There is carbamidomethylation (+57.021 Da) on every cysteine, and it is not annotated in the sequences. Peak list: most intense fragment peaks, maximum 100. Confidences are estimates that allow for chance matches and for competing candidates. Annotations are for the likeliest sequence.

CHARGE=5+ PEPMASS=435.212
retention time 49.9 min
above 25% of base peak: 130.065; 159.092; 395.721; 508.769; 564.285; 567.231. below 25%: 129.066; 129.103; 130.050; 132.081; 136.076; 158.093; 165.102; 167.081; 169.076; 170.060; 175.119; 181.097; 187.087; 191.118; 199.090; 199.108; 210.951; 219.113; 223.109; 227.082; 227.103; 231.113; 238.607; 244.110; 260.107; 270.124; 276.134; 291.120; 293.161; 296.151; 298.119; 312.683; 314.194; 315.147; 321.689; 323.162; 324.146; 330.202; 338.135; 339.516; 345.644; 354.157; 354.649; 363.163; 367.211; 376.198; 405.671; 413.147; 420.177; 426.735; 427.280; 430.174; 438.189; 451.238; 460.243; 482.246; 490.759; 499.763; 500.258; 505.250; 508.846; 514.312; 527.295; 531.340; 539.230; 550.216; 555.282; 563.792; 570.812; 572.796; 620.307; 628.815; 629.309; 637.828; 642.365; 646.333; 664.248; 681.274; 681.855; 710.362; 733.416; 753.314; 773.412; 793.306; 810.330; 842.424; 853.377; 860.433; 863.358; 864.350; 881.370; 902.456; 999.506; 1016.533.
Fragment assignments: 129.07 is internal GA | 158.09 is y1-17 | 159.09 is W immonium | 175.12 is y1 | 191.12 is internal AF-28 | 199.11 is internal PQ(deam)-28 | 219.11 is internal AF | 227.10 is internal PQ(deam) | 244.11 is internal WG | 260.11 is internal MQ | 276.13 is internal FQ | 296.15 is a2 | 314.19 is y2-17 | 315.15 is internal WGA | 321.69 is y5-17^2 | 324.15 is b2 | 330.20 is y5^2 | 339.52 is y8^3 | 395.72 is y6^2 | 405.67 is b6^2 | 420.18 is b3-18 | 427.28 is y3-17 | 430.17 is internal WNE | 438.19 is b3 | 451.24 is y7-18^2 | 460.24 is y7^2 | 499.76 is y8-18^2 | 500.26 is y8-17^2 | 508.77 is y8^2 | 514.31 is y4-17 | 531.34 is y4 | 563.79 is y9-18^2 | 564.29 is y9-17^2 | 567.23 is b4 | 572.80 is y9^2 | 642.37 is y5-17 | 646.33 is y10^2 | 681.86 is y11^2 | 710.36 is y12^2 | 753.31 is b5 | 773.41 is y6-17 | 793.31 is b6-17 | 810.33 is b6 | 853.38 is a7 | 863.36 is b7-18 | 864.35 is b7-17 | 881.37 is b7 | 902.46 is y7-17 | 999.51 is y8-17 | 1016.53 is y8
Proposed peptide: HWNEWGAFQPQ(deam)MQSLRR - near certain
Modified residues: deamidation on Q11 | Elemental formula: C97H138N30O26S | Bonds covered: 13 of 16 | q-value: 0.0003 | Source protein: Beta-crystallin B1 (CRYBB1, P53674) | Protein's organism: Homo sapiens

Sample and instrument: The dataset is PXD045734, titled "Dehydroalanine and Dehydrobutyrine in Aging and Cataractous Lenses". Source species: Homo sapiens. Sample details: material: lens fiber cells; extract: urea-soluble fraction; lens region: inner nucleus. Digestion: trypsin. Mass spectrometer: Q Exactive. Fragmentation method: HCD.